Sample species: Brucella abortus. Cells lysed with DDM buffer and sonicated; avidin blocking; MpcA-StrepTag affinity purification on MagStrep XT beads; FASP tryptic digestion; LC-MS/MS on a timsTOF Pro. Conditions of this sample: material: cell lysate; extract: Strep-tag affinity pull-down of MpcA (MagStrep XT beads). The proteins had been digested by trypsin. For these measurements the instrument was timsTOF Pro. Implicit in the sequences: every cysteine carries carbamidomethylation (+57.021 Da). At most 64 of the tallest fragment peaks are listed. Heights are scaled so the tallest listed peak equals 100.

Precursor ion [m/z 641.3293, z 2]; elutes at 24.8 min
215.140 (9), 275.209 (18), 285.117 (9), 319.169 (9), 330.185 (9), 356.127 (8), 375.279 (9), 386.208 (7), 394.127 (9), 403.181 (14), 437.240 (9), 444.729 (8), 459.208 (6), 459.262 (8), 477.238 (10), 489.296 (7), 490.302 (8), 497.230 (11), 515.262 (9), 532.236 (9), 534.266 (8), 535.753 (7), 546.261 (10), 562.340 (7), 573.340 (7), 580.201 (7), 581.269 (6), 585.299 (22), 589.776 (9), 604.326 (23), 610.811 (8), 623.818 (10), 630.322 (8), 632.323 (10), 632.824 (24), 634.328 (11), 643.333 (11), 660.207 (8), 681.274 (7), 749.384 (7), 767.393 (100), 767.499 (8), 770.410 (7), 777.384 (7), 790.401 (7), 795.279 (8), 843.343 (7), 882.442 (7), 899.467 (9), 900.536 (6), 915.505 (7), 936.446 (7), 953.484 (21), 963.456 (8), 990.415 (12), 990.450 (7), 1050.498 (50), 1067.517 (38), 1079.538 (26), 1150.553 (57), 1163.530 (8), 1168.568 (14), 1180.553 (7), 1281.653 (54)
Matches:
- LTNWYDDVKK (0.99)
Mods: none
Calculated monoisotopic mass: 1280.6401 Da
Precursor mass error: +3.1 ppm
Intensity explained: 56%
Bonds covered: 7 of 9
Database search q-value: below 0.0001
Protein's organism: Brucella abortus
Neutral mass: 1280.644 Da
Residues the ladder does not order: D7-V8
Marked peaks: 275.209 y2, 489.296 y4, 604.326 y5, 767.393 y6, 953.484 y7, 477.238 y7 2+, 1067.517 y8, 534.266 y8 2+, 1168.568 y9, 215.140 b2, 515.262 b4, 749.384 y6-H2O, 936.446 y7-NH3, 1050.498 y8-NH3, 1150.553 y9-H2O, 990.415 b8-NH3, 632.323 precursor-H2O 2+, 632.824 precursor-NH3 2+, 1281.653 precursor, 394.127 int. YDD, 580.201 int. WYDD